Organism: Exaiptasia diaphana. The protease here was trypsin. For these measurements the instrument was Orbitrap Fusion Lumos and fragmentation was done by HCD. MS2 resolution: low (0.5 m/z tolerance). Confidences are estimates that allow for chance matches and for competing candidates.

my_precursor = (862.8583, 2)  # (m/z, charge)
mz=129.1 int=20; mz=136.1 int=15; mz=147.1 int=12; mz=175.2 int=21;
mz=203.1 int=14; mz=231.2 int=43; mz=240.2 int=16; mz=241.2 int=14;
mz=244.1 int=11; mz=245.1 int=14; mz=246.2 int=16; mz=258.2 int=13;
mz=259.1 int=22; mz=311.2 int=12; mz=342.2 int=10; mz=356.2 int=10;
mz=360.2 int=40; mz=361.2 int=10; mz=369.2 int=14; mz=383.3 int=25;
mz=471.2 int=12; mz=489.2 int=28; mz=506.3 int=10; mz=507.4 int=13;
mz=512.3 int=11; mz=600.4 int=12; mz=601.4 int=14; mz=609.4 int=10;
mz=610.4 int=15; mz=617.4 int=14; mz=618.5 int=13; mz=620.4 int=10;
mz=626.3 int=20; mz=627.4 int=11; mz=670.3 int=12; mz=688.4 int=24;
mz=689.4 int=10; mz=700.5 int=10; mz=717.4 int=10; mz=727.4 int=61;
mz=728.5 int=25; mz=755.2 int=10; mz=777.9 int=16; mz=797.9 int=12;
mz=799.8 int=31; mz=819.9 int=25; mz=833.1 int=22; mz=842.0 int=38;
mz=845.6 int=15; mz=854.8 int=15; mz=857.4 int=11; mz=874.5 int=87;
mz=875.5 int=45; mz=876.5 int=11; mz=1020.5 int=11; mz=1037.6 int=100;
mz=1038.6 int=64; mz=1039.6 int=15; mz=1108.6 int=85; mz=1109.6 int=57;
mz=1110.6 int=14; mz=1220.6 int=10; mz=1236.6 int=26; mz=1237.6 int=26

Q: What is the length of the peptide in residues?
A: Residues: 14.

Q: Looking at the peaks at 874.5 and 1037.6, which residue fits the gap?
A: It works out to 163.1, which fits tyrosine (Y) (residue mass 163.1).

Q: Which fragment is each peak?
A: 175.2 (y1 +R), 246.2 (y2 +A), 383.3 (y3 +H), 512.3 (y4 +E), 626.3 (y5 +N), 727.4 (y6 +T), 874.5 (y7 +F), 1037.6 (y8 +Y), 1108.6 (y9 +A), 1236.6 (y10 +Q), 231.2 (b2 +DD), 360.2 (b3 +E), 489.2 (b4 +E), 617.4 (b5 +Q), 688.4 (b6 +A), 857.4 (y7-NH3), 1020.5 (y8-NH3), 342.2 (b3-H2O), 471.2 (b4-H2O), 670.3 (b6-H2O), 203.1 (a2), 136.1 (imm(Y)), 361.2 (b3 iso1), 627.4 (y5 iso1), 689.4 (b6 iso1), 728.5 (y6 iso1), 875.5 (y7 iso1), 1038.6 (y8 iso1), 1109.6 (y9 iso1)

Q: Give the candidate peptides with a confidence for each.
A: DDEEQAYFTNEHAR
ID confidence: 99%

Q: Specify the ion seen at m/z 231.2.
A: The annotation at m/z 231.2 is b2, which stands for the first 2 residues (DD), charge 1+.